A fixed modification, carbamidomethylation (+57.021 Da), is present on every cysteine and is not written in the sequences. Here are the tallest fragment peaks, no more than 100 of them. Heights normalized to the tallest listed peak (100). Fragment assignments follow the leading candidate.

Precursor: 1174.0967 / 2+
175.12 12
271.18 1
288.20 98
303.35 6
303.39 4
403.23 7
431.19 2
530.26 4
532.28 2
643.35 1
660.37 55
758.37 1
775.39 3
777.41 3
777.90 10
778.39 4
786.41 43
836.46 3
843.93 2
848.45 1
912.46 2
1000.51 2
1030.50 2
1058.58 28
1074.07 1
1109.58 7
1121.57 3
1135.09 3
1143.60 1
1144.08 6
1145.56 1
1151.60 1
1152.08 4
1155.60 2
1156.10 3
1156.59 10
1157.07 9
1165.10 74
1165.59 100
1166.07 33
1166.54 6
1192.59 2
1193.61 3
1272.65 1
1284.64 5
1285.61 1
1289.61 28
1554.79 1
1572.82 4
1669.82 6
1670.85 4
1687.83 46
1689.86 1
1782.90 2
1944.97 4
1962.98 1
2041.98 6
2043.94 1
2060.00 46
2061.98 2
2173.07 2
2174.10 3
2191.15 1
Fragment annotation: y1 175.12, y2 288.20, y3 403.23, y4 532.28, y5 660.37, y6 775.39, y9 1058.58, y13^2 786.41, y14^2 843.93, y18^2 1074.07, y19^2 1109.58, b11 1289.61, b14 1572.82, b15 1687.83, b17 1944.97, b18 2060.00, b18^2 1030.50, b19 2173.07, y2-NH3 271.18, y10-H2O 1155.60, y13-H2O^2 777.41, y15-NH3 1782.90, b4-H2O 431.19, b5-H2O 530.26, b6-H2O 643.35, b7-H2O 758.37, b10-H2O 1156.59, b14-H2O 1554.79, b14-H2O^2 777.90, b14-NH3^2 778.39, b15-H2O 1669.82, b18-H2O 2041.98, p-H2O^2 1165.10, p-NH3^2 1165.59
Proposed peptide: EAFTVIDQNRDGIIDKEDLR
Confidence: 99%
Runners-up: none
Mods: none
Formula: C100H163N29O36
Calculated mass: 2346.1816 Da
Error: -1.2 ppm
Share of listed intensity explained: 84%
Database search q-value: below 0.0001
Protein's organism: Homo sapiens
Stretches of unproven order: F3-I6, Q8-D11, G12-I14

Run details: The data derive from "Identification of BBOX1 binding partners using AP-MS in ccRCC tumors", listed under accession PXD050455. The sample under study is from Homo sapiens. Experimental condition: material: cell-derived xenograft tumor; extract: HA-agarose immunoprecipitate, tryptic digest. Protease used: trypsin. Setup: Q Exactive HF, HCD.